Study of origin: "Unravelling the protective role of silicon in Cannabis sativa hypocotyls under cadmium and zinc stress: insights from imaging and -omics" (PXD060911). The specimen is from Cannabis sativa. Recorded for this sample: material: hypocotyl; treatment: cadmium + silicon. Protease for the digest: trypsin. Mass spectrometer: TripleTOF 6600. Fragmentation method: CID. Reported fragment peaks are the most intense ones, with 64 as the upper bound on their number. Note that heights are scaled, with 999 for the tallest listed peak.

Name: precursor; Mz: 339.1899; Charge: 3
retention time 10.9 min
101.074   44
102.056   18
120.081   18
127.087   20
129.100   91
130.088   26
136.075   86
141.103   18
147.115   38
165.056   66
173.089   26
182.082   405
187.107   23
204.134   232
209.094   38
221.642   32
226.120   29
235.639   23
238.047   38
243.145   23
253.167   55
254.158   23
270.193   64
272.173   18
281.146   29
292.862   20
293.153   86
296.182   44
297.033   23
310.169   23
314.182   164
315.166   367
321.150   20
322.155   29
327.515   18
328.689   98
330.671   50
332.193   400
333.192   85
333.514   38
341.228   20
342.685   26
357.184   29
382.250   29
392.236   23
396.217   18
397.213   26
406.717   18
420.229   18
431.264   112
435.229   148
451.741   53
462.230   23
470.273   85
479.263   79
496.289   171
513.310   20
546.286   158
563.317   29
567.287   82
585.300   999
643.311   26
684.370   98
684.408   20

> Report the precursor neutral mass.
The calculation (m/z − 1.00728) × 3 returns 1014.548 Da.

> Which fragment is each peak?
585.300 b5 | 332.193 y3 | 315.166 y3-NH3 | 204.134 y2 | 314.182 y3-H2O | 546.286 y5 | 435.229 b8 2+ | 431.264 y4 | 684.370 b6 | 293.153 b5 2+ | 333.192 precursor-H2O 3+ | 470.273 b4 | 567.287 b5-H2O | 270.193 b2 | 253.167 b2-NH3 | 451.741 y8 2+ | 147.115 y1 | 333.514 precursor-NH3 3+ | 130.088 y1-NH3 | 342.685 b6 2+ | 187.107 y2-NH3 | 235.639 b4 2+ | 127.087 b2-NH3 2+ | 341.228 b3 | 102.056 imm. E | 406.717 b7 2+

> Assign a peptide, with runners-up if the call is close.
LRAEDVQGK
Confidence in the match: confident